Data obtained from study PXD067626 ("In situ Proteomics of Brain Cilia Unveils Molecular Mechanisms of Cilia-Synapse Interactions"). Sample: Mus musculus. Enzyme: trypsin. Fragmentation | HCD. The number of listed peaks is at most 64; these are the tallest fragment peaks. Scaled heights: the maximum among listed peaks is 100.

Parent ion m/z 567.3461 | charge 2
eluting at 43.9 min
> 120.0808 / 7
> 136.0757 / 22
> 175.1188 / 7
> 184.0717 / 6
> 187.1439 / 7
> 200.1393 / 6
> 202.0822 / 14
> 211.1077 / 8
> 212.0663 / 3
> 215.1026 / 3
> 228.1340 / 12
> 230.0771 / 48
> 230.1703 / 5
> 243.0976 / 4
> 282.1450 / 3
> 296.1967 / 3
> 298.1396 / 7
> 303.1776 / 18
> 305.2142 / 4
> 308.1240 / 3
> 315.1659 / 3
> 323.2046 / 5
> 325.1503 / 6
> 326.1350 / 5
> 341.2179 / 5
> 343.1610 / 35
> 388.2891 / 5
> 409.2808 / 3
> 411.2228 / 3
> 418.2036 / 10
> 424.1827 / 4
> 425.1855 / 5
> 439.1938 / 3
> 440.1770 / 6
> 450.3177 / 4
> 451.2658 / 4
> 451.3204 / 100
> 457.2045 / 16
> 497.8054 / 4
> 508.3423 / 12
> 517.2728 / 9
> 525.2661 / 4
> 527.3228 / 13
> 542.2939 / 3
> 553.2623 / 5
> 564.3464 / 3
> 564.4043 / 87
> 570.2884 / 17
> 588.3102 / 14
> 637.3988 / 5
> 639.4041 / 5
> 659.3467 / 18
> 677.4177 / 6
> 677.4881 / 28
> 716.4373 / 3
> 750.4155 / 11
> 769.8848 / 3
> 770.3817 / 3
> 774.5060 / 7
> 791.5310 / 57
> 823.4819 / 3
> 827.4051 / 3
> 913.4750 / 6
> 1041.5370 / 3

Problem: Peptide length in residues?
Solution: Peptide length = 7 residues.

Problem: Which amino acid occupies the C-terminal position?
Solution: The residue is lysine (K).

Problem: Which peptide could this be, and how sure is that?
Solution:
- NDINLLK[+304.2071]: 98%

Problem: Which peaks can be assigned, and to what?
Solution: {"y1": 451.32, "y2": 564.40, "y3": 677.49, "y4": 791.53, "b2": 230.08, "b3": 343.16, "b4": 457.20, "b5": 570.29, "y4-NH3": 774.51, "b2-H2O": 212.07, "b3-H2O": 325.15, "b3-NH3": 326.14, "b4-H2O": 439.19, "b4-NH3": 440.18, "b5-NH3": 553.26, "a2": 202.08, "a3": 315.17, "a5": 542.29, "internal-IN-CO": 200.14, "internal-IN": 228.13, "internal-INL": 341.22, "tag ion": 305.21}

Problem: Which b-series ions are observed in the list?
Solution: b2, b3, b4 and b5.

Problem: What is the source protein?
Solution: Golgi apparatus protein 1 (Glg1, Q61543), residues 239 to 245.

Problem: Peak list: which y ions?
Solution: y1, y2, y3 and y4.

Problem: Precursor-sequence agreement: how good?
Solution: The error is 0.0 ppm, given a calculated m/z of 567.3461.